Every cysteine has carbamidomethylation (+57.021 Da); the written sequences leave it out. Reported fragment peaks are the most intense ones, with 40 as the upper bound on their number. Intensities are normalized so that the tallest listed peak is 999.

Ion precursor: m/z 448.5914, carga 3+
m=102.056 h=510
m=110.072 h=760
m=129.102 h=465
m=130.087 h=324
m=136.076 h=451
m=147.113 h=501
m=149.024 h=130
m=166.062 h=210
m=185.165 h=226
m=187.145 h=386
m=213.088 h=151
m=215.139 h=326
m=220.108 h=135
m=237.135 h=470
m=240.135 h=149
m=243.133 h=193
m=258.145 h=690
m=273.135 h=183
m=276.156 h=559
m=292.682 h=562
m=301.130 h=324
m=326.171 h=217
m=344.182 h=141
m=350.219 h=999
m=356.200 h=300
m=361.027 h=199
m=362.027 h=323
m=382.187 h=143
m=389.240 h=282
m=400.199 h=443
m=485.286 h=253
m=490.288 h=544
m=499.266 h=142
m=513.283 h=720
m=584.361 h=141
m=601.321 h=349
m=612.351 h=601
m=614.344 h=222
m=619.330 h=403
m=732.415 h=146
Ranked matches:
1. IVHYVIETLEK | almost certain
Modifications: none
Theoretical neutral mass: 1342.7497 Da
Precursor mass error: +2.0 ppm
Cleavages seen: 8 of 10
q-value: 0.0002
Observed mass: 1342.752 Da
Peak annotations:
- 350.22: b(3)
- 110.07: immonium H
- 513.28: b(4)
- 258.15: y(2)-H2O
- 612.35: b(5)
- 276.16: y(2)
- 490.29: y(4)
- 102.06: immonium E
- 147.11: y(1)
- 237.14: y(4)-NH3²⁺
- 129.10: y(1)-H2O
- 136.08: immonium Y
- 400.20: VHY internal
- 619.33: y(5)
- 187.15: TL-CO internal
- 601.32: y(5)-H2O
- 215.14: TL internal
- 130.09: y(1)-NH3
- 301.13: HY internal
- 389.24: y(3)
- 485.29: a(4)
- 185.17: a(2)
- 326.17: IET-H2O internal
- 243.13: IE internal
- 273.14: HY-CO internal
- 732.42: y(6)
- 499.27: VHYV internal
- 344.18: IET internal

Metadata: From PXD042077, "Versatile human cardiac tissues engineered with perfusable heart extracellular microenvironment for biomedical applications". The sample was obtained from Sus scrofa domesticus. Recorded for this sample: material: decellularized heart extracellular matrix hydrogel. The digestion used trypsin. Recorded with HCD fragmentation (instrument: Q Exactive HF).